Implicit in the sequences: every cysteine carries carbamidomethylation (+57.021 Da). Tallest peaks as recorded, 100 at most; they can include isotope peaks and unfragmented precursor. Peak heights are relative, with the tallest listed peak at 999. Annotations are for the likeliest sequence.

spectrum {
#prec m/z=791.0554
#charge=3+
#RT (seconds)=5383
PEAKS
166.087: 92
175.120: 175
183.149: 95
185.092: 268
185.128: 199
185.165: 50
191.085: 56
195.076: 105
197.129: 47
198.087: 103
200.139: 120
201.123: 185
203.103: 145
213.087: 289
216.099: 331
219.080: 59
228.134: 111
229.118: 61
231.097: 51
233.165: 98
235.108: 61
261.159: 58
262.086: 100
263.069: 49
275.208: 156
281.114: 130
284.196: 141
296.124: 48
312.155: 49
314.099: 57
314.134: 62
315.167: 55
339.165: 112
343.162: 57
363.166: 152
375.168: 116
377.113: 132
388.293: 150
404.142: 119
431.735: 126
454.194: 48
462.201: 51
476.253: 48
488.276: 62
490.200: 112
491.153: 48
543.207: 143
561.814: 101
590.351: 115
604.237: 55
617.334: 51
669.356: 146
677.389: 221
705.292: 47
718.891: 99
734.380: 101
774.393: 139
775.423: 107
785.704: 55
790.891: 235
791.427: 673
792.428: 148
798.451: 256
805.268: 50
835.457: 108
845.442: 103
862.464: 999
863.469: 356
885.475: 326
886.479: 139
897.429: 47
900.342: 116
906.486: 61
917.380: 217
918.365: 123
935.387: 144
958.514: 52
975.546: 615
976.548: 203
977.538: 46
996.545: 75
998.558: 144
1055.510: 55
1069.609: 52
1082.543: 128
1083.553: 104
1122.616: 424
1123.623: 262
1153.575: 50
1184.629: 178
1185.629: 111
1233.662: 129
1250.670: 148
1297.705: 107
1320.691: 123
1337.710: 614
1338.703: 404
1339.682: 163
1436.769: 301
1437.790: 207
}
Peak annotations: [(275.208, "y2"), (388.293, "y3"), (590.351, "y5"), (677.389, "y6"), (862.464, "y8"), (431.735, "y8++"), (975.546, "y9"), (488.276, "y9++"), (1122.616, "y10"), (561.814, "y10++"), (1250.670, "y11"), (1337.710, "y12"), (669.356, "y12++"), (1436.769, "y13"), (718.891, "y13++"), (231.097, "b2"), (935.387, "b8"), (774.393, "y7-NH3"), (845.442, "y8-NH3"), (958.514, "y9-NH3"), (617.334, "y11-NH3++"), (1320.691, "y12-NH3"), (213.087, "b2-H2O"), (314.134, "b3-H2O"), (543.207, "b5-H2O"), (805.268, "b7-NH3"), (203.103, "a2"), (185.128, "internal-LA"), (198.087, "internal-TN-H2O"), (200.139, "internal-NI-CO"), (201.123, "internal-DL-CO"), (216.099, "internal-TN"), (228.134, "internal-NI"), (229.118, "internal-DL"), (233.165, "internal-FL-CO"), (261.159, "internal-FL"), (262.086, "internal-M(ox)N"), (263.069, "internal-DM(ox)"), (315.167, "internal-VSQ"), (363.166, "internal-SQF"), (375.168, "internal-M(ox)NI"), (377.113, "internal-NDM(ox)"), (404.142, "internal-NSSD"), (476.253, "internal-SQFL"), (490.200, "internal-DM(ox)NI"), (491.153, "internal-NDM(ox)N"), (863.469, "y8 M+1"), (976.548, "y9 M+1"), (1123.623, "y10 M+1"), (1338.703, "y12 M+1")]
Rank 1: ETTNDM(ox)NIVSQFLANSSDLKK
How sure: almost certain
Molecular formula: C99H163N27O38S | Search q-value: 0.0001 | Residues the ladder does not order: E1-T2, T3-I8, A14-N15, S17-D18

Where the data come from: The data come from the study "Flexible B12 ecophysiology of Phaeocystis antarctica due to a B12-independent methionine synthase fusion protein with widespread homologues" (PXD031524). The biological material was derived from Phaeocystis antarctica. The enzyme used for digestion was trypsin. The mass spectrometer was Q Exactive.